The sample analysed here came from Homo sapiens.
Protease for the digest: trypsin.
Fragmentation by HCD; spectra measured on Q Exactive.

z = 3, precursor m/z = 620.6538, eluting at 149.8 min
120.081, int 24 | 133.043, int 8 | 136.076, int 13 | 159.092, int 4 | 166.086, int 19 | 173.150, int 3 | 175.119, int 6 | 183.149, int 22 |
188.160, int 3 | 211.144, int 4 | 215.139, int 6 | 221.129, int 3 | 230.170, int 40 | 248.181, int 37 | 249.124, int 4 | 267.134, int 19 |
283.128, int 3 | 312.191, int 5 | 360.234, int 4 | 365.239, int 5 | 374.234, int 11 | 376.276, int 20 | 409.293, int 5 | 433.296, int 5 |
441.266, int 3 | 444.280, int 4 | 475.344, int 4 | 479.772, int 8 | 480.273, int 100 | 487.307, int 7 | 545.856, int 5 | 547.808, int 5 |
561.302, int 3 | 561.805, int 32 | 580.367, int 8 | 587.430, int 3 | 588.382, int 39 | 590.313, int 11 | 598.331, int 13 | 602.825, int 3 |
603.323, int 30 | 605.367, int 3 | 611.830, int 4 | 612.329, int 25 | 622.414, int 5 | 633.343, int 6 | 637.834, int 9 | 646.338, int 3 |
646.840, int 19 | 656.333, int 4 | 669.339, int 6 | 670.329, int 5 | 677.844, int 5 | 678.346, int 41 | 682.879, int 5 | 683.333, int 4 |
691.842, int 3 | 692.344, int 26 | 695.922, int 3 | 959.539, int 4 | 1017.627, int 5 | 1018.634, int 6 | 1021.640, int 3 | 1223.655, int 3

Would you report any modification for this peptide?
Affirmative: a TMT 6/10/11-plex tag on the N-terminus, a TMT 6/10/11-plex tag on K1, carbamidomethylation on C2 and carbamidomethylation on C7.

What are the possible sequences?
(tmt)-K(tmt)C(cam)PDYTC(cam)PITF, probability 0.99

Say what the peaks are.
480.273 = b_4 2+, 230.170 = whole tag, 561.805 = b_5 2+, 603.323 = b_6-H2O 2+, 692.344 = b_7 2+, 612.329 = b_6 2+, 120.081 = imm. F, 183.149 = internal PI-CO, 166.086 = y_1, 267.134 = y_2, 136.076 = imm. Y, 374.234 = b_2 2+, 133.043 = imm. C(cam), 215.139 = internal IT, 312.191 = internal PIT, 211.144 = internal PI, 959.539 = b_4, 683.333 = b_7-H2O 2+, 249.124 = y_2-H2O, 587.430 = b_1, 1223.655 = b_6

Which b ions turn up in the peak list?
b1, b2, b4, b5, b6 and b7.

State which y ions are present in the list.
y1 and y2.

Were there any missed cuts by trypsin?
Cleavage did not occur after K1; the total is 1.